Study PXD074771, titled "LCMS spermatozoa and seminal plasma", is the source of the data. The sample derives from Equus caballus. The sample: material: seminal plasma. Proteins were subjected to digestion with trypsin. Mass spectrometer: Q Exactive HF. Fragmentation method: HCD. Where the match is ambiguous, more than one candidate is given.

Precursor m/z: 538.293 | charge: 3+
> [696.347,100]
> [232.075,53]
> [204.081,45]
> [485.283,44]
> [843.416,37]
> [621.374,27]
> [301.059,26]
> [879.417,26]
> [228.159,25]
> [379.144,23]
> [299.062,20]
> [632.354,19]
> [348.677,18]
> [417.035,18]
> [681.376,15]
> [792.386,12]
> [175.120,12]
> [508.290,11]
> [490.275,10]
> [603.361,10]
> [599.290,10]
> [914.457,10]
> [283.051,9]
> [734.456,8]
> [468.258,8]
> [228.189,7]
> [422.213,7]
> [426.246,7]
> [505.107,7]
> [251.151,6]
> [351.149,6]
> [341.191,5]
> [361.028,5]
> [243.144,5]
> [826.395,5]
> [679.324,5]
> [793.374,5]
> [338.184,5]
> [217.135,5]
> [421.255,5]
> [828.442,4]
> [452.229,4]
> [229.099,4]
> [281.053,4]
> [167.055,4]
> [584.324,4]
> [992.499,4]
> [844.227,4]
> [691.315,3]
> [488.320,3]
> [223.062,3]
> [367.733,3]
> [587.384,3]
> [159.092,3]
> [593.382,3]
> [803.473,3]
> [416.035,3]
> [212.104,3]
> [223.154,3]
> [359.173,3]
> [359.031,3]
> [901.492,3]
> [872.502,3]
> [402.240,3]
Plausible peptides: {"HLGLSLLSC[+57.0215]FPNVR": "99%"}
PTMs: carbamidomethylation on C9 | Molecular formula: C72H117N21O19S | Theoretical neutral mass: 1611.8555 Da | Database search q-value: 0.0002 | Protein match: Lactosylceramide 4-alpha-galactosyltransferase (A4GALT, A0A9L0SS06) | Position in protein: 299-312 | Neutral mass: 1611.857 Da | Order taken from the database: H1-L2, G3-L4, P11-V13
What each peak is:
175.120,y1
223.154,a2
243.144,y4^2
251.151,b2
359.173,int(FPN)
367.733,b7^2
402.240,b8-H2O^2
421.255,b4
468.258,y4-NH3
485.283,y4
490.275,b5-H2O
508.290,b5
593.382,a6
603.361,b6-H2O
621.374,b6
632.354,y5
734.456,b7
792.386,y6
803.473,b8-H2O
879.417,y7
992.499,y8
Likely also present: C[+57.0215]AFPFNYR [z=2] - b2 232.075, y2 338.184, b3 379.144, y3 452.229, y5 696.347, y6 843.416, y7 914.457